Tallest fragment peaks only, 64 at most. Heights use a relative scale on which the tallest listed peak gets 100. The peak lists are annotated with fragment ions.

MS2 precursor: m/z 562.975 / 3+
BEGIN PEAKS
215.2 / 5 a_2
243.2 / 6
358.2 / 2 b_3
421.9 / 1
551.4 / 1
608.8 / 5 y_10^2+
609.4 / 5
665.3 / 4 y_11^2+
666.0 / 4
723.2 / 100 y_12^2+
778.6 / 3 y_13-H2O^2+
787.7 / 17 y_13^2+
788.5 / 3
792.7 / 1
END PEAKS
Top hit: LEDLVC(cam)DVVDRILK, 90%
Mods: carbamidomethylation on C6; Chemical formula: C73H127N19O24S; Share of listed intensity explained: 87%; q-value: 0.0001; Measured neutral mass: 1685.903 Da

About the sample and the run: Sample details: run type: standard; material: synthetic tryptic peptide pool. Note that the data were acquired on Orbitrap Fusion ETD with CID fragmentation. Fragments were measured at unit resolution, so match them within 0.5 m/z. Material: synthetic peptides.